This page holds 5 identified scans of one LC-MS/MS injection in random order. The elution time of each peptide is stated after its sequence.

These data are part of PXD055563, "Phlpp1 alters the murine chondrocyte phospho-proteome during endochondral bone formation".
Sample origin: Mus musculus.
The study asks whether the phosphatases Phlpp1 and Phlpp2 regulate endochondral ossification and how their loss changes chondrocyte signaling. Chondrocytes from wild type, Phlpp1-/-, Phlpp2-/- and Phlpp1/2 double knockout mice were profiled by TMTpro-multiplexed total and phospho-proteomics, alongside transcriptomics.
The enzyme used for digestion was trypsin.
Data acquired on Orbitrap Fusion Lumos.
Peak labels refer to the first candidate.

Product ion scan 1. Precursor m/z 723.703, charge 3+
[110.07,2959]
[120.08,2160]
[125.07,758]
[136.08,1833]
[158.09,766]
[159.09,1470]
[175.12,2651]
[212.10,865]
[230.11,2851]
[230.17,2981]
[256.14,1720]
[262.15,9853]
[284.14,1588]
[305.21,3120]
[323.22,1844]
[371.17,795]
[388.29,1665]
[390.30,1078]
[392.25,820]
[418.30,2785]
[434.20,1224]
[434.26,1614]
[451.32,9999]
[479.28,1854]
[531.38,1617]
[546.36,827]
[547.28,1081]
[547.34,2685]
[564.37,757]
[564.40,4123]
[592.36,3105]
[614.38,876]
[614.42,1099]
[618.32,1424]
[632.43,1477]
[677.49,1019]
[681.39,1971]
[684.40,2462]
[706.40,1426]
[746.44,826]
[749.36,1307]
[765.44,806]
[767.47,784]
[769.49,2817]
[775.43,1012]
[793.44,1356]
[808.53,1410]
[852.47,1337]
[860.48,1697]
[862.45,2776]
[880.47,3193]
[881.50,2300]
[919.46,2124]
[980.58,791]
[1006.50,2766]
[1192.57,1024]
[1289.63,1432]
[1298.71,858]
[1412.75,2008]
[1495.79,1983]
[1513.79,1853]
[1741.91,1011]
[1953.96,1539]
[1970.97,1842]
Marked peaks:
y1-NH3: 158.09
W immonium: 159.09
y1: 175.12
y2: 262.15
cleaved tag: 305.21
internal SPW: 371.17
b1: 392.25
y4: 434.20
b2: 479.28
y5: 547.28
a3: 564.37
b3: 592.36
y6: 618.32
b4: 706.40
y7: 749.36
a5: 765.44
b5-H2O: 775.43
b5: 793.44
a6: 852.47
b6: 880.47
y9: 919.46
y10: 1006.50
y11: 1192.57
y12: 1289.63
Proposed peptide: [+304.2071]-SSLNSSPWSGLMALGN[+0.9840]SR [secure]
Retention time: 108.1 min

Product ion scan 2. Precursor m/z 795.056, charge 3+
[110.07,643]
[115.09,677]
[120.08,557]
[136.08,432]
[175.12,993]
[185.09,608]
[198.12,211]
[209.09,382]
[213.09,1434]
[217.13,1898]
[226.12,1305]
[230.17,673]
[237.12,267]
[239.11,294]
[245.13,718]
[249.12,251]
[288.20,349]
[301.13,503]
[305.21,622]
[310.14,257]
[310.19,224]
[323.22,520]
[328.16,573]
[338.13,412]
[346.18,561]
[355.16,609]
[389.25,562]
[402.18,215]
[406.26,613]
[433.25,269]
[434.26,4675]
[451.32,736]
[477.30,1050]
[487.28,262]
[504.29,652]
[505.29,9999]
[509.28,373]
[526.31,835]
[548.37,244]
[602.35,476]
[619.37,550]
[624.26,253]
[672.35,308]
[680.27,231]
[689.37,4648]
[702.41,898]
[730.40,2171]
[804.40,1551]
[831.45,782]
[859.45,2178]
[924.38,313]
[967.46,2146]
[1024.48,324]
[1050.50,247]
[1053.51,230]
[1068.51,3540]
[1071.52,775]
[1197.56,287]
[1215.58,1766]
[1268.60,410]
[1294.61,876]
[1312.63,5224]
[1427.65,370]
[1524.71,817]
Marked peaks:
H immonium: 110.07
F immonium: 120.08
Y immonium: 136.08
y1: 175.12
internal PD-CO: 185.09
internal PQ-CO: 198.12
internal PD: 213.09
internal PF-CO: 217.13
internal PQ: 226.12
internal HT: 239.11
internal PF: 245.13
internal FT: 249.12
y2: 288.20
internal YH: 301.13
cleaved tag: 305.21
internal PDP: 310.14
internal PFT-H2O: 328.16
internal PFT: 346.18
internal PQE: 355.16
y3: 389.25
internal YHT: 402.18
a1: 406.26
b1: 434.26
a2: 477.30
b2-H2O: 487.28
b2: 505.29
y4-NH3: 509.28
y4: 526.31
b3: 602.35
internal PFTYD: 624.26
y5-NH3: 672.35
y5: 689.37
a4: 702.41
b4: 730.40
y6: 804.40
a5: 831.45
b5: 859.45
y7: 967.46
y8-H2O: 1050.50
b7-H2O: 1053.51
y8: 1068.51
b7: 1071.52
y9-H2O: 1197.56
y9: 1215.58
y10-H2O: 1294.61
y10: 1312.63
y11: 1427.65
y12: 1524.71
Proposed peptide: [+304.2071]-EAPQEPDPFTYDYHTLR [secure]
Retention time: 80.1 min

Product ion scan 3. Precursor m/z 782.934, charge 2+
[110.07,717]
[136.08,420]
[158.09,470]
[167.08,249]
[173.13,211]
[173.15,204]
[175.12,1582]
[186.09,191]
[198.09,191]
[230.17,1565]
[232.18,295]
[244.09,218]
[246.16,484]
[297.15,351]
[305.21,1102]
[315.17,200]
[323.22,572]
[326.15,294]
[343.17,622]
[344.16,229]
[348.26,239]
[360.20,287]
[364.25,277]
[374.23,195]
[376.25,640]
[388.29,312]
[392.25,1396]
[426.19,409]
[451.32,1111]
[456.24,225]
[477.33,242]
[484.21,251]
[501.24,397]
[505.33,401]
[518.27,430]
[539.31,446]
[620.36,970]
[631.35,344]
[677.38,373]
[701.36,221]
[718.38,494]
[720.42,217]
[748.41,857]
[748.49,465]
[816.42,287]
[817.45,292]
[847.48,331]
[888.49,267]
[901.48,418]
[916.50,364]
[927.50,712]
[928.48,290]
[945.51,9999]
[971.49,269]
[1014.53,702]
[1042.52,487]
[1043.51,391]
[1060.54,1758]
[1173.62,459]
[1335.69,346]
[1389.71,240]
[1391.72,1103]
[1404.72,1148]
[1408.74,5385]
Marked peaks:
y1-NH3: 158.09
y1: 175.12
internal NA: 186.09
internal N[+0.9840]GA: 244.09
y2: 246.16
cleaved tag: 305.21
internal GAVS: 315.17
y3-NH3: 343.17
internal GTNA: 344.16
y3: 360.20
a1: 364.25
b1: 392.25
a2: 477.33
y5-NH3: 501.24
b2: 505.33
y5: 518.27
b3: 620.36
y6: 631.35
b4: 677.38
y7-NH3: 701.36
y7: 718.38
a5: 720.42
b5: 748.41
y8: 817.45
b6: 847.48
y9: 888.49
b7-H2O: 916.50
y10-H2O: 927.50
y10-NH3: 928.48
y10: 945.51
y11-H2O: 1042.52
y11-NH3: 1043.51
y11: 1060.54
y12: 1173.62
Proposed peptide: [+304.2071]-SLN[+0.9840]GAVSLGTNAR [secure]
Retention time: 65.0 min

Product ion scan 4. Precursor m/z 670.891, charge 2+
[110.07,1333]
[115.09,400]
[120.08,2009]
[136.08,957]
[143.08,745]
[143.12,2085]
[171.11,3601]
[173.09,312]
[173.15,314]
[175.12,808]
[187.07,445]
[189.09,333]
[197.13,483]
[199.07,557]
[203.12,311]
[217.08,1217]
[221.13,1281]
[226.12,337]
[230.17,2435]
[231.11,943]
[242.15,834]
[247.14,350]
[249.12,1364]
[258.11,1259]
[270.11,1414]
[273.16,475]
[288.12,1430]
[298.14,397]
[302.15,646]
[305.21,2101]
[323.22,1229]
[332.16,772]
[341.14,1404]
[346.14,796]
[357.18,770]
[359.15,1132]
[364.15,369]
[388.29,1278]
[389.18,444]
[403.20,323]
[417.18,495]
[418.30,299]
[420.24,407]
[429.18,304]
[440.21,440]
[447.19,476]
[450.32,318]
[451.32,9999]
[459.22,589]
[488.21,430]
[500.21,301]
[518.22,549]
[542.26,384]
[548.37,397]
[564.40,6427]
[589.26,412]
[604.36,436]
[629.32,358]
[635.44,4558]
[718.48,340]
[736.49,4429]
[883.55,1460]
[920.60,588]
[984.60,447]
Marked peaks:
internal AA-CO: 115.09
F immonium: 120.08
internal AA: 143.08
a2: 143.12
b2: 171.11
internal TA: 173.09
internal AD: 187.07
internal DT-CO: 189.09
internal DT-H2O: 199.07
internal DT: 217.08
internal TF-CO: 221.13
internal TF-H2O: 231.11
b3: 242.15
internal TF: 249.12
internal AAD: 258.11
internal ADT-H2O: 270.11
internal ADT: 288.12
cleaved tag: 305.21
internal DTF-H2O: 346.14
b4: 357.18
internal AADT: 359.15
internal DTF: 364.15
b5-H2O: 440.21
y1: 451.32
y2: 564.40
y3: 635.44
y4-H2O: 718.48
y4: 736.49
y5: 883.55
y6: 984.60
Proposed peptide: VAADTFTALK[+304.2071] [secure]
Retention time: 73.7 min

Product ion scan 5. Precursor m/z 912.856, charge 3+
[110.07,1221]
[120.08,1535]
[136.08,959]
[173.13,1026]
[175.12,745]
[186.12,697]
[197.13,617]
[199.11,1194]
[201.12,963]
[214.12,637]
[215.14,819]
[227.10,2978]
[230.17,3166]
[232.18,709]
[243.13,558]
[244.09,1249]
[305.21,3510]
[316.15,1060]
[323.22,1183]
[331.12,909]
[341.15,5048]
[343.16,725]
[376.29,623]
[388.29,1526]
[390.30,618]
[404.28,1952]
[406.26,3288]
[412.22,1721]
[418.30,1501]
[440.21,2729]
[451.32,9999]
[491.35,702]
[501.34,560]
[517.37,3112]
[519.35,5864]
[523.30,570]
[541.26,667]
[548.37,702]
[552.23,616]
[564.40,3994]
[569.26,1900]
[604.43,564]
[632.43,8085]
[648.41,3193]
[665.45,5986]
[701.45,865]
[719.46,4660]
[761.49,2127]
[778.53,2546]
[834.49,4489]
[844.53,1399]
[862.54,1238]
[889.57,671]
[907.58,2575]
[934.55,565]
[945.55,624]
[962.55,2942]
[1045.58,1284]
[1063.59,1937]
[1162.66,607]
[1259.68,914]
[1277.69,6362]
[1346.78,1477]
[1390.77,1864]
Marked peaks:
internal LS-CO: 173.13
internal NV-CO: 186.12
internal IT-H2O: 197.13
internal PE-CO: 199.11
internal LS: 201.12
internal NV: 214.12
internal IT: 215.14
internal PE: 227.10
internal EI: 243.13
internal N[+0.9840]Q: 244.09
cleaved tag: 305.21
internal LSN[+0.9840]: 316.15
internal SN[+0.9840]Q: 331.12
internal PEN: 341.15
internal ENV: 343.16
b1: 406.26
internal PENV: 440.21
y1: 451.32
a2: 491.35
b2-H2O: 501.34
b2: 519.35
y2: 564.40
internal PENVE: 569.26
a3: 604.43
b3: 632.43
y3: 665.45
b4-H2O: 701.45
b4: 719.46
y4: 778.53
b5: 834.49
y5-H2O: 889.57
y5: 907.58
a6: 934.55
b6: 962.55
b7-H2O: 1045.58
b7: 1063.59
b8: 1162.66
b9-H2O: 1259.68
b9: 1277.69
y9: 1346.78
b10: 1390.77
Proposed peptide: [+304.2071]-TILSN[+0.9840]QTVDIPENVEITLK[+304.2071] [secure]
Retention time: 111.3 min